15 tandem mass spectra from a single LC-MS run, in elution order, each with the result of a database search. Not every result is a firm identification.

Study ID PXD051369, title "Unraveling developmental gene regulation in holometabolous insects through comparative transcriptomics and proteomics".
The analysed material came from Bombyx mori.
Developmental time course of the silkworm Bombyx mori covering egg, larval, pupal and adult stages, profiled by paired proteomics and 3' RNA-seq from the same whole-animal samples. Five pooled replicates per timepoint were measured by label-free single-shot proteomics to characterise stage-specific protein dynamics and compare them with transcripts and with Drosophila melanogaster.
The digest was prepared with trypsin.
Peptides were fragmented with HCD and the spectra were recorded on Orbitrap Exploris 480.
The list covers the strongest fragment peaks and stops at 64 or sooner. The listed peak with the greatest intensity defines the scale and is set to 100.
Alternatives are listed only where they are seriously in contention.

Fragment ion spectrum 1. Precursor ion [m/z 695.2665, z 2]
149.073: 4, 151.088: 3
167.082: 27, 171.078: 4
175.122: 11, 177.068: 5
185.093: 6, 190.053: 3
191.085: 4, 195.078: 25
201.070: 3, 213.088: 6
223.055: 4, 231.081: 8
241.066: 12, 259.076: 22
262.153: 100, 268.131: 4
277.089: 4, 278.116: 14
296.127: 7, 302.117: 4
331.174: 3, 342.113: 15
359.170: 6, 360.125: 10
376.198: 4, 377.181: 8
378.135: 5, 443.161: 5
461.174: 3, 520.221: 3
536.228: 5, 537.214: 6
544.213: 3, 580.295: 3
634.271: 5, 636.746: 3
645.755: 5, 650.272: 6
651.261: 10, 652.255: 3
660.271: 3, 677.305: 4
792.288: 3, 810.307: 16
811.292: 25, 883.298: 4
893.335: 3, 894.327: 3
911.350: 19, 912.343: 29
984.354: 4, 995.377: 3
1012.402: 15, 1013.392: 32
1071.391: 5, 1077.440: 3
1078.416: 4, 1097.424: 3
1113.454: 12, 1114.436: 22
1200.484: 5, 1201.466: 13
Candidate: [Acetyl]-M[Oxidation]STTTC[Carbamidomethyl]NC[Carbamidomethyl]NSR
Match confidence: good, 90%
Mods: acetylation on the N-terminus, oxidation on M1, carbamidomethylation on C6 and carbamidomethylation on C8
Calculated mass: 1388.5119 Da
Precursor mass error: +4.7 ppm
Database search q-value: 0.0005
Precursor neutral mass: 1388.518 Da
Order taken from the database: none
Marked peaks:
  262.153 y2
  259.076 b2-H2O
  911.350 y7
  810.307 y6
  1012.402 y8
  1113.454 y9
  175.122 y1
  360.125 b3-H2O
  213.088 b2-CH4SO
  650.272 y5
  359.170 y3-NH3
  1200.484 y10
  378.135 b3
  536.228 y4
  277.089 b2
  376.198 y3
  995.377 y8-NH3
  461.174 b4-H2O
  190.053 b1
  792.288 y6-H2O
  893.335 y7-H2O
  894.327 y7-NH3

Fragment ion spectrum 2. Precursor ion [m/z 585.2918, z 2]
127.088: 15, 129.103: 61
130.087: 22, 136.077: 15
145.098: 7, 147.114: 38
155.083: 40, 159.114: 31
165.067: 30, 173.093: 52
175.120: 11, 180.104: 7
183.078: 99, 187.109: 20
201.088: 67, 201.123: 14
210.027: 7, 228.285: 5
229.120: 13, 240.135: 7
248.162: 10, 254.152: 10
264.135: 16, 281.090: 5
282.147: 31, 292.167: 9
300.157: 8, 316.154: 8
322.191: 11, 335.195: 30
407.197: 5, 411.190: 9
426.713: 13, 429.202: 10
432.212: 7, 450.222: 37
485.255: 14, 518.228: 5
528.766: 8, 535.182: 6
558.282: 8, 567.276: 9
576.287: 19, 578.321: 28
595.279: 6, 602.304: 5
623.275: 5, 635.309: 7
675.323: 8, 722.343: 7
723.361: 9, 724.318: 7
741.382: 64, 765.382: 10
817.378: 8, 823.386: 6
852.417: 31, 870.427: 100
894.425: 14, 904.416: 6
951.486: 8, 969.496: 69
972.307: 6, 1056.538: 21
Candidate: [Acetyl]-ASVEYKDSTK
Match confidence: good, 85%
Mods: acetylation on the N-terminus
Calculated mass: 1168.5612 Da
Precursor mass error: +6.7 ppm
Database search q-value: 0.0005
Precursor neutral mass: 1168.569 Da
Order taken from the database: none
Marked peaks:
  870.427 y7
  183.078 b2-H2O
  969.496 y8
  201.088 b2
  741.382 y6
  129.103 y1-H2O
  173.093 a2
  147.114 y1
  450.222 y4
  282.147 b3-H2O
  159.114 int(SV-CO)
  852.417 y7-H2O
  335.195 y3
  578.321 y5
  130.087 y1-NH3
  1056.538 y9
  187.109 int(SV)
  576.287 parent-H2O++
  136.077 Imm-Y
  201.123 int(VE-CO)
  485.255 y8++
  229.120 int(VE)
  426.713 y7-H2O++
  429.202 b4
  248.162 y2
  411.190 b4-H2O
  292.167 int(YK)
  316.154 int(SVE)
  528.766 y9++
  300.157 b3
  951.486 y8-H2O
  817.378 b7-H2O
  432.212 y4-H2O
  904.416 b8-H2O
  407.197 int(YKD)

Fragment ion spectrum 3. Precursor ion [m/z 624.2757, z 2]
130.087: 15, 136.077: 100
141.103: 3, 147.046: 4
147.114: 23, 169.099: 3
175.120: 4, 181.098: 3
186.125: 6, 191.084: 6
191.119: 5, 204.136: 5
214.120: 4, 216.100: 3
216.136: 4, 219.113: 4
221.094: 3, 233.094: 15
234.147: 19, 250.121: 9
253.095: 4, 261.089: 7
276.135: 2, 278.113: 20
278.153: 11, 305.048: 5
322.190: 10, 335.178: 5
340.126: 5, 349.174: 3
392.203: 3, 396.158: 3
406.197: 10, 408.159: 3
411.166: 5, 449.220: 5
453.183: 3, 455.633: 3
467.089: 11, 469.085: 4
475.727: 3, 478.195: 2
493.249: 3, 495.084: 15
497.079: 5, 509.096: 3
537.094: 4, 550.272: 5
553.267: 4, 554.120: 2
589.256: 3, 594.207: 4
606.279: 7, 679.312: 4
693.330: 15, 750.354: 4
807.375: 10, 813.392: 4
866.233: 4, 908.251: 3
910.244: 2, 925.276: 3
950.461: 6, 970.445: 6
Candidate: YNYGAETNMK[Carbamidomethyl]
Match confidence: tentative, 40%
Other candidates: YNYGAETNM[Carbamidomethyl]K [speculative, 35%]
The doubt is over which residue is modified.
Precursor neutral mass: 1246.537 Da
Marked peaks, taking the likeliest candidate:
  136.077 Imm-Y
  278.113 b2
  807.375 y7
  250.121 a2
  261.089 b2-NH3
  186.125 y1-H2O
  970.445 y8
  204.136 y1
  550.272 y4
  449.220 y3
  335.178 y2
  750.354 y6
  679.312 y5

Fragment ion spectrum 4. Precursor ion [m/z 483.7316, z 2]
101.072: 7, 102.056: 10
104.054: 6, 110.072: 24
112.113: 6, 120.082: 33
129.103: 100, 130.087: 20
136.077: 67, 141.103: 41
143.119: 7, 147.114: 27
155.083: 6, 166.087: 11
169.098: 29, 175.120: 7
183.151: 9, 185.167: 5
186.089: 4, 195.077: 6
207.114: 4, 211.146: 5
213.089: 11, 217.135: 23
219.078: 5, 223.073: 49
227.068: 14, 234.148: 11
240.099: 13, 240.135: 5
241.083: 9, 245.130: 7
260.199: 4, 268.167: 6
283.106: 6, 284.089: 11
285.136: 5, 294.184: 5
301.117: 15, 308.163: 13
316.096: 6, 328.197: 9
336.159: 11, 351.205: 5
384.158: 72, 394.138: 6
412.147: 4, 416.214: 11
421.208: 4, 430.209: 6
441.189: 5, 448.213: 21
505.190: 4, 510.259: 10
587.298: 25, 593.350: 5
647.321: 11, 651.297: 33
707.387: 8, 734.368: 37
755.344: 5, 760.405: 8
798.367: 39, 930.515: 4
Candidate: APFGM[Oxidation]H[Oxidation]FK
Match confidence: fair, 75%
Precursor neutral mass: 965.449 Da
Marked peaks:
  129.103 y1-H2O
  141.103 a2
  798.367 y6
  734.368 y6-CH4SO
  651.297 y5
  120.082 Imm-F
  169.098 b2
  147.114 y1
  587.298 y5-CH4SO
  110.072 Imm-H
  448.213 y7++
  130.087 y1-NH3
  416.214 y7-CH4SO++
  430.209 y3-NH3
  104.054 Imm-M
  294.184 y2
  505.190 int(FGM[Oxidation]H[Oxidation])

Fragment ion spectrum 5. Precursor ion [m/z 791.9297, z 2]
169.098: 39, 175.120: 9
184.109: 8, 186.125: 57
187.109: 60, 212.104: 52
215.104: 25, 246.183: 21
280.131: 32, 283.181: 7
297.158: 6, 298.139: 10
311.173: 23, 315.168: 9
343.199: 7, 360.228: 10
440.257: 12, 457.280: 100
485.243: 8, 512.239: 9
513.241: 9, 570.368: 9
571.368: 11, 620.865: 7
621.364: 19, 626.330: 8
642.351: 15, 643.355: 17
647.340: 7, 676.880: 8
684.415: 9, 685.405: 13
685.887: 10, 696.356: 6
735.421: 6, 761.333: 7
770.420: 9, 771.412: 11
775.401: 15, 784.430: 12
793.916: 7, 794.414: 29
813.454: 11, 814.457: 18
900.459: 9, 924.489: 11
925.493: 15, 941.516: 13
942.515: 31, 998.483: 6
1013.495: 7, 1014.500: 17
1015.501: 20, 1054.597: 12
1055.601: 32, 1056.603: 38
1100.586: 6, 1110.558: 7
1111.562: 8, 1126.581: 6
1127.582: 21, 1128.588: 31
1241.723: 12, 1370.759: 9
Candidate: DVEK[Carbamidomethyl]LQENLPNVK
Match confidence: fair, 70%
Precursor neutral mass: 1581.845 Da
Marked peaks:
  457.280 y4
  187.109 a2
  215.104 b2
  311.173 int(PNV)
  246.183 y2
  642.351 b5
  941.516 y8
  440.257 y4-NH3
  1054.597 y9
  813.454 y7
  924.489 y8-NH3
  360.228 y3
  570.368 y5
  512.239 b4-NH3
  684.415 y6
  1013.495 b8
  343.199 y3-NH3
  1126.581 b9

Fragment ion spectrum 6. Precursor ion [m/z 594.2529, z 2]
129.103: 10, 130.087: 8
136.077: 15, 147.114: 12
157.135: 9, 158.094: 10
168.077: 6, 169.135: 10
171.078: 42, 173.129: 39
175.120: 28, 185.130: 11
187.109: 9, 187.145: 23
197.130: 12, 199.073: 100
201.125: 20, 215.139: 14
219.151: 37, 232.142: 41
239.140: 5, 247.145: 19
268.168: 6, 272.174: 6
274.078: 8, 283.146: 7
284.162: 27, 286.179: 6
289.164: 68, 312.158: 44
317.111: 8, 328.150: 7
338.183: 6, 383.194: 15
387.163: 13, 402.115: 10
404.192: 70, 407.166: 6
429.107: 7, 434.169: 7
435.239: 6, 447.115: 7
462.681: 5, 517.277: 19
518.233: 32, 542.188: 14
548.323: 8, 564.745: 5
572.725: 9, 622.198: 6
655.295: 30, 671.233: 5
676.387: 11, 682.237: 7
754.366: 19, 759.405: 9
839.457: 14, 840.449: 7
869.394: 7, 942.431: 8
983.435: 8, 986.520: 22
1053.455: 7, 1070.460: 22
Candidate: VFEIEIDGGR plus an iron(III) ion in place of three protons (+52.911 Da), site not determined
Match confidence: good, 90%
Precursor neutral mass: 1186.491 Da
Marked peaks:
  404.192 y4
  289.164 y3
  232.142 y2
  219.151 a2
  175.120 y1
  247.145 b2
  517.277 y5
  542.188 b4
  387.163 y4-NH3
  158.094 y1-NH3
  759.405 y7
  671.233 b5

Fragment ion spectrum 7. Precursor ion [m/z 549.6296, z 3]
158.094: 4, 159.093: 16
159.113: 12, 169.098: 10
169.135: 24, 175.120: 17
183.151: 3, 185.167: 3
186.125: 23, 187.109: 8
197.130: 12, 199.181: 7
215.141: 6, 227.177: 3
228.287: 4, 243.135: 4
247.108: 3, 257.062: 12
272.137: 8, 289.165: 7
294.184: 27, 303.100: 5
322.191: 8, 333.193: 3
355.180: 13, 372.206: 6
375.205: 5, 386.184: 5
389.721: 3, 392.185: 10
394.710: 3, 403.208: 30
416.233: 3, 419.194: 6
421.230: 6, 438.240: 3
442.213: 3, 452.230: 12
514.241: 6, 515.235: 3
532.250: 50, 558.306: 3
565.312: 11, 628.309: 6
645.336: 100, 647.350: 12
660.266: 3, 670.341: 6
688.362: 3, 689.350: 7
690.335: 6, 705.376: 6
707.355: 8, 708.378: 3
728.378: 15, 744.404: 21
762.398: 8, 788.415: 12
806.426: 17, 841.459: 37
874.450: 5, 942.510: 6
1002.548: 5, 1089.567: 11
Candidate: VSWK[Carbamidomethyl]FTPVLENNR
Match confidence: fair, 75%
Precursor neutral mass: 1645.867 Da
Marked peaks:
  645.336 y5
  532.250 y4
  841.459 y7
  403.208 y3
  169.135 int(PV-CO)
  744.404 y6
  806.426 b6
  175.120 y1
  159.093 Imm-W
  728.378 b12-NH3++
  355.180 b3-H2O
  197.130 int(PV)
  788.415 b6-H2O
  159.113 a2
  1089.567 y9
  169.098 b2-H2O
  187.109 b2
  272.137 y2-NH3
  289.165 y2
  705.376 b5
  514.241 y4-H2O
  942.510 y8
  628.309 y5-NH3
  372.206 int(WK[Carbamidomethyl])
  215.141 int(LE-CO)
  421.230 y7++
  386.184 y3-NH3
  1002.548 b8
  243.135 int(LE)
  158.094 y1-NH3
  558.306 b4
  394.710 b6-H2O++
  333.193 int(K[Carbamidomethyl]F)

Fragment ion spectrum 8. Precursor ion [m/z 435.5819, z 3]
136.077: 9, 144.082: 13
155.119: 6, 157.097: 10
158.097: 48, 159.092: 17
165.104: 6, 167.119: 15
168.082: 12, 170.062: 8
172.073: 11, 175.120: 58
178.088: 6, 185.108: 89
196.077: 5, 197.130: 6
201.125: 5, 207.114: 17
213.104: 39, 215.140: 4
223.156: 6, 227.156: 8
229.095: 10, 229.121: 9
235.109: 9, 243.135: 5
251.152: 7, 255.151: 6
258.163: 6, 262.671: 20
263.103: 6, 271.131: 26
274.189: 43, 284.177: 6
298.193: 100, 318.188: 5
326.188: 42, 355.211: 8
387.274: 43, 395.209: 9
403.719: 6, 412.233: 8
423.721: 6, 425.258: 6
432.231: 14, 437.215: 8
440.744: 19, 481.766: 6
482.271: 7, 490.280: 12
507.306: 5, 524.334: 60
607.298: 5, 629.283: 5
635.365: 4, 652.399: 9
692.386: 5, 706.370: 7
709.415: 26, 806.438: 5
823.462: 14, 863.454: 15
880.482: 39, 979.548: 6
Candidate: [Delta:H(2)C(2)]-LWVGNGQHIVR
Match confidence: good, 85%
Mods: an acetaldehyde adduct on the N-terminus
Calculated mass: 1303.7149 Da
Precursor mass error: +6.8 ppm
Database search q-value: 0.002
Precursor neutral mass: 1303.724 Da
Order taken from the database: L1-W2
Marked peaks:
  298.193 a2
  524.334 y4
  175.120 y1
  387.274 y3
  274.189 y2
  326.188 b2
  880.482 y8
  709.415 y6
  262.671 y4++
  440.744 y8++
  159.092 Imm-W
  863.454 y8-NH3
  432.231 y8-NH3++
  823.462 y7
  490.280 y9++
  172.073 int(GN)
  229.095 int(GNG)
  157.097 int(VG)
  652.399 y5
  355.211 y6++
  412.233 y7++
  482.271 y9-NH3++ isotope
  251.152 int(HI)
  223.156 int(HI-CO)
  481.766 y9-NH3++
  425.258 b3
  979.548 y9
  403.719 y7-NH3++
  692.386 y6-NH3
  507.306 y4-NH3
  318.188 y5-NH3++
  806.438 y7-NH3
  635.365 y5-NH3

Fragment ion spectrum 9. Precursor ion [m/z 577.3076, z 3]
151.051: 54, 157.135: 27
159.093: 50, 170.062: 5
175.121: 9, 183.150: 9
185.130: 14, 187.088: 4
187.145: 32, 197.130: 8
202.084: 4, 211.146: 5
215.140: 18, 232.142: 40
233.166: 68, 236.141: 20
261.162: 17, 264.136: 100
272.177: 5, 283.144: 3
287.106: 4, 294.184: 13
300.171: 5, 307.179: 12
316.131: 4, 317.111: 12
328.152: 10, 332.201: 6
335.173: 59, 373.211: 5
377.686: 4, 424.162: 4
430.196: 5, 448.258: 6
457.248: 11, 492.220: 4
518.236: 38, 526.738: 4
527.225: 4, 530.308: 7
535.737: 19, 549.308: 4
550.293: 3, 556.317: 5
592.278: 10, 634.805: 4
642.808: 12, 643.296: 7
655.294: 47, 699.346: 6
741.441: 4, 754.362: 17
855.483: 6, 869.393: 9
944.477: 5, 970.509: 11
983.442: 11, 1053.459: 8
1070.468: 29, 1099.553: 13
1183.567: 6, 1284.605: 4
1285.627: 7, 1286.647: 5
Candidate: FIALWENNK[Carboxymethyl]VYFK
Match confidence: fair, 70%
Precursor neutral mass: 1728.901 Da
Marked peaks:
  233.166 a2
  159.093 Imm-W
  261.162 b2
  1099.553 y8
  294.184 y2
  970.509 y7
  457.248 y3
  1285.627 y9
  332.201 b3
  556.317 y4
  634.805 y9-NH3++

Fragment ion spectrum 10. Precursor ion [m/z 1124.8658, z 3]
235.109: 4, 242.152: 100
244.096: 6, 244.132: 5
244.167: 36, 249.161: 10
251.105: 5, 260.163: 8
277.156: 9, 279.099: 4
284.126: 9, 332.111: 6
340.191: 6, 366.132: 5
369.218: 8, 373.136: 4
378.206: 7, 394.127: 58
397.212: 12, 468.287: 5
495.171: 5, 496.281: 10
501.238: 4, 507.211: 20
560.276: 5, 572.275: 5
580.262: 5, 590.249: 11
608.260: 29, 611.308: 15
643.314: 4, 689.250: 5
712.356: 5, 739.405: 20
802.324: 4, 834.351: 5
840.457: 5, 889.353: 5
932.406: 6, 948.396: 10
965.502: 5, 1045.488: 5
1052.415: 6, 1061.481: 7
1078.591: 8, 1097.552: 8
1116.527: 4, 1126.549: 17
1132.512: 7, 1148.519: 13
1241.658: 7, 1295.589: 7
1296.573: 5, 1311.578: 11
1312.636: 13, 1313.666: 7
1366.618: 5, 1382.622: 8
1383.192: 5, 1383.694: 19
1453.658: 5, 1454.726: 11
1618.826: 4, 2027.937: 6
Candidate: none found
Precursor neutral mass: 3371.576 Da

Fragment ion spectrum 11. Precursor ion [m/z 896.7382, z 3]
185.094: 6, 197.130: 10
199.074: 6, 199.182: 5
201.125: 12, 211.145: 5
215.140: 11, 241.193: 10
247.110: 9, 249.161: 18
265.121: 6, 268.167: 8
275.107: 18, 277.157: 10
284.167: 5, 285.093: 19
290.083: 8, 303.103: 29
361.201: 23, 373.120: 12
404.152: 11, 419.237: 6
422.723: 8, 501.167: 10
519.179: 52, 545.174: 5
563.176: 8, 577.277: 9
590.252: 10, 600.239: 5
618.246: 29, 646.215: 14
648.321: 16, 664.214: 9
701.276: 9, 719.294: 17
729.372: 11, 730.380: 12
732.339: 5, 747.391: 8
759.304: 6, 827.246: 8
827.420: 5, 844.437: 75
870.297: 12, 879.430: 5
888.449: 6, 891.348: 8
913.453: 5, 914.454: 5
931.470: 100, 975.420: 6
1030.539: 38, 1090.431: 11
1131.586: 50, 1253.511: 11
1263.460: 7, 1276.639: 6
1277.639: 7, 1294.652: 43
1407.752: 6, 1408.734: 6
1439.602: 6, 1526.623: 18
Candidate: [Delta:H(2)C(2)]-M[Oxidation]ETDVTGDC[Carbamidomethyl]ETLYTVSPVASEWR
Match confidence: good, 85%
Mods: an acetaldehyde adduct on the N-terminus, oxidation on M1 and carbamidomethylation on C9
Calculated mass: 2687.1731 Da
Precursor mass error: +7.3 ppm
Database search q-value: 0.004
Precursor neutral mass: 2687.193 Da
Order taken from the database: M1-E2, G7-D8, C9-L12, S20-E21, W22-R23
Marked peaks:
  931.470 y8
  844.437 y7
  519.179 b4
  1131.586 y10
  1294.652 y11
  1030.539 y9
  303.103 b2
  618.246 b5
  361.201 y2
  285.093 b2-H2O
  275.107 a2
  249.161 int(LY-CO)
  719.294 b6
  648.321 y5
  201.125 int(VT)
  729.372 y6-H2O
  404.152 b3
  215.140 int(TL)
  197.130 int(PV)
  277.157 int(LY)
  501.167 b4-H2O
  590.252 a5
  247.110 int(YT-H2O)
  577.277 y4
  891.348 b8
  290.083 int(C[Carbamidomethyl]E)
  422.723 y7++
  747.391 y6
  268.167 int(PVA)
  1277.639 y11-H2O isotope
  1263.460 b11-H2O
  265.121 int(YT)
  1276.639 y11-H2O
  185.094 int(SP)
  914.454 y8-H2O isotope
  913.453 y8-H2O
  600.239 b5-H2O

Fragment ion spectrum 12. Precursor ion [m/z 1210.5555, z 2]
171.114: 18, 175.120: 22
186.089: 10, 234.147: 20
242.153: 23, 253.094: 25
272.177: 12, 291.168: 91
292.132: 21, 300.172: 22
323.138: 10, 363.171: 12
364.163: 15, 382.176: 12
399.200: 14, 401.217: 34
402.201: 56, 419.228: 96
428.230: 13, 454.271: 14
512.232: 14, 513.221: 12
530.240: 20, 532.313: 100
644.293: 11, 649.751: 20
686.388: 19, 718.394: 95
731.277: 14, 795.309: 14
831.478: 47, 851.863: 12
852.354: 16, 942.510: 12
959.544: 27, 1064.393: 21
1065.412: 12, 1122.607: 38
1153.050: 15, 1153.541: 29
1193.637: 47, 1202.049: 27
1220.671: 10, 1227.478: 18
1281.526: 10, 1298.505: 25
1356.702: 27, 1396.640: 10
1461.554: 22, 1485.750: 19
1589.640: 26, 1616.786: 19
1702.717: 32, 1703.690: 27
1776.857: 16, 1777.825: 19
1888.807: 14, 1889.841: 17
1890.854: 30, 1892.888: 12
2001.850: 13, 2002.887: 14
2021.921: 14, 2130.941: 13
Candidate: [Acetyl]-NNKMNC[Carbamidomethyl]MEYAYQLWLQGSK
Match confidence: fair, 70%
Precursor neutral mass: 2419.096 Da
Marked peaks:
  532.313 y5
  419.228 y4
  718.394 y6
  291.168 y3
  402.201 y4-NH3
  1193.637 y10
  831.478 y7
  1122.607 y9
  401.217 y4-H2O
  1702.717 b13
  1890.854 y15
  959.544 y8
  1202.049 parent-NH3++
  1356.702 y11
  1589.640 b12
  253.094 b2-H2O
  1298.505 b10
  242.153 int(QL)
  300.172 int(LW)
  1461.554 b11
  1064.393 b8
  292.132 int(YQ)
  234.147 y2
  649.751 b10++
  530.240 b4
  1485.750 y12
  1616.786 y13
  1227.478 b9
  1888.807 b14
  731.277 b11++
  399.200 b3
  512.232 b4-H2O
  2021.921 y16
  795.309 b12++
  2001.850 b15
  428.230 int(QLW)
  942.510 y8-NH3
  513.221 b4-NH3
  851.863 b13++
  363.171 int(AYQ)
  272.177 int(LW-CO)
  382.176 b3-NH3
  644.293 b5
  186.089 int(QG)

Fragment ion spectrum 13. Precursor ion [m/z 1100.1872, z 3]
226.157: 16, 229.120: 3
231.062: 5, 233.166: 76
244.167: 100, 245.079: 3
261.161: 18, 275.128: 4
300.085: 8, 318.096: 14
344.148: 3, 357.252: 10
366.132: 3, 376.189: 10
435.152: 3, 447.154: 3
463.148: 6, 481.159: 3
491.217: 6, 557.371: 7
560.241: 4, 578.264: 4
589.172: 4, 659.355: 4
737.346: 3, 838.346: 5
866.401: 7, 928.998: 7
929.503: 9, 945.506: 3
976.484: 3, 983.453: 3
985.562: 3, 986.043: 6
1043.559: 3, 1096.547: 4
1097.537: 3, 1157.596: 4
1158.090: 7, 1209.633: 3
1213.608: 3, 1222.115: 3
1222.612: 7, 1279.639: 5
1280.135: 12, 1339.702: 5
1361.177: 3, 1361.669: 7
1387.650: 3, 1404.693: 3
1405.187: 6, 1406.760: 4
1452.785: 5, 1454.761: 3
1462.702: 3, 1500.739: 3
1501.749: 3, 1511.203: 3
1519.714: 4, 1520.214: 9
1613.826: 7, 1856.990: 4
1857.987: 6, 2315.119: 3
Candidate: FIDDSYDEDNDIGTFVISH[Carbamidomethyl]IGSEDSLLPK
Match confidence: speculative, 30%
Other candidates: FIDDSYDEDNDIGTFVISHIGSED[Carbamidomethyl]SLLPK [speculative, 5%]
The doubt is over which residue is modified.
Precursor neutral mass: 3297.540 Da
Marked peaks, taking the likeliest candidate:
  244.167 y2
  233.166 a2
  261.161 b2
  226.157 y2-H2O
  318.096 int(DDS)
  1280.135 y23++ isotope
  357.252 y3
  376.189 b3
  929.503 y17++ isotope
  1520.214 y27++ isotope
  300.085 int(DDS-H2O)
  557.371 y5
  928.998 y17++
  1158.090 y21++ isotope
  1361.669 y24++ isotope
  1222.612 y22++ isotope
  491.217 b4
  1405.187 y25++ isotope
  1857.987 y17 isotope
  1339.702 y12
  1279.639 y23++
  1452.785 y13
  231.062 int(DD)
  1157.596 y21++
  1856.990 y17
  1519.714 y27++
  560.241 b5-H2O
  229.120 int(ID)
  366.132 int(DSY)
  344.148 int(IDD)
  945.506 y9
  245.079 int(DE)
  481.159 int(DDSY)
  1511.203 y27-NH3++
  1213.608 y22-NH3++
  1404.693 y25++
  1361.177 y24++
  1222.115 y22++

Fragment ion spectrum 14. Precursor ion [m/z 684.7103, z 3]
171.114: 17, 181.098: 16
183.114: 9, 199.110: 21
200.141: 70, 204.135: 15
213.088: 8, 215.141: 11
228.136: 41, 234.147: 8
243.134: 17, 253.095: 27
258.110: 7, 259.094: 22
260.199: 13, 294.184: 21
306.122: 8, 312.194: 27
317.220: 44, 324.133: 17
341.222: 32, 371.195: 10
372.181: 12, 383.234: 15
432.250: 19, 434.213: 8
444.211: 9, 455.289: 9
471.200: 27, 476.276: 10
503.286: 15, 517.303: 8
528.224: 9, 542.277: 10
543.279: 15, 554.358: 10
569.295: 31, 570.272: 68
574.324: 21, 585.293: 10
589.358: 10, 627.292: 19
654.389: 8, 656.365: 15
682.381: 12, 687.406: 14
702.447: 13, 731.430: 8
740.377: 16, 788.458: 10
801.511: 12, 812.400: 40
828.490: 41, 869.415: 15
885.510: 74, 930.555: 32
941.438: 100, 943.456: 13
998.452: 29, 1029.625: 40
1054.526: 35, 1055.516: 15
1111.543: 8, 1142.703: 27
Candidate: HDAFVLEEILPTLAADLK[Carbamidomethyl]
Match confidence: fair, 75%
Precursor neutral mass: 2051.109 Da
Marked peaks:
  941.438 b8
  885.510 y8
  570.272 b5
  317.220 y2
  812.400 b7
  1054.526 b9
  569.295 int(PTLAAD)
  253.095 b2
  312.194 int(LPT)
  471.200 b4
  294.184 int(LPT-H2O)
  574.324 y5
  432.250 y3
  324.133 b3
  204.135 y1
  503.286 y4
  383.234 int(PTLA)
  687.406 y6
  372.181 int(LEE)
  542.277 a5
  788.458 y7
  371.195 int(LAAD)
  306.122 b3-H2O
  258.110 int(AAD)

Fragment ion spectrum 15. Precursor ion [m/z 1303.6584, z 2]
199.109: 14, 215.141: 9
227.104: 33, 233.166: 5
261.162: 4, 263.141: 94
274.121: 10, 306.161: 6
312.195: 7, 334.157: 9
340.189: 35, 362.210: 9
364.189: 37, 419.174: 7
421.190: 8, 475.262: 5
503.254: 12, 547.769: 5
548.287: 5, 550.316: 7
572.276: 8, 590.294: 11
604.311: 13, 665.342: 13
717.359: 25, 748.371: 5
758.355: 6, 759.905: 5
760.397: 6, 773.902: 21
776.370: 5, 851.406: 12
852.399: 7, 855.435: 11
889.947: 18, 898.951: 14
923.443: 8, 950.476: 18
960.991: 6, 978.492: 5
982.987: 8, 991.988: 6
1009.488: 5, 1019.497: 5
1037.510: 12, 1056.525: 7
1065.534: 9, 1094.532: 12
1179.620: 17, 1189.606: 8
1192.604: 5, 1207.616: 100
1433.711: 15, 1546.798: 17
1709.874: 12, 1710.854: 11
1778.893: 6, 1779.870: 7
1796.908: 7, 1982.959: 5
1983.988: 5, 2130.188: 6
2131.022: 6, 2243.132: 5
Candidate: K[Carbamidomethyl]AVGHDGEVSGLPEIYSWFITPF
Match confidence: tentative, 40%
Other candidates: KAVGH[Carbamidomethyl]DGEVSGLPEIYSWFITPF [speculative, 30%]
The doubt is over which residue is modified.
Precursor neutral mass: 2605.302 Da
Marked peaks, taking the likeliest candidate:
  1207.616 b12
  263.141 y2
  364.189 y3
  340.189 int(LPE)
  227.104 int(PE)
  717.359 b14++
  773.902 b15++
  950.476 b9
  889.947 b17-H2O++
  1546.798 b15
  1179.620 a12
  1433.711 b14
  199.109 int(TP)
  898.951 b17++
  665.342 b6
  604.311 b12++
  503.254 int(PEIY)
  851.406 b8
  1037.510 b10
  1709.874 b16
  1094.532 b11
  855.435 b16++
  274.121 int(SW)
  215.141 int(IT)
  1065.534 b19++
  362.210 int(FIT)
  334.157 int(WF)
  982.987 b18-H2O++
  421.190 int(SWF)
  1189.606 b12-H2O
  1056.525 b19-H2O++
  1796.908 b17
  550.316 b5
  1779.870 b17-NH3
  312.195 int(ITP)
  991.988 b18++
  1778.893 b17-H2O
  306.161 int(WF-CO)
  776.370 int(PEIYSW)
  1982.959 b18
  1019.497 b10-H2O
  547.769 b11++
  233.166 int(FI-CO)
  2243.132 b20
  548.287 int(WFIT)
  261.162 int(FI)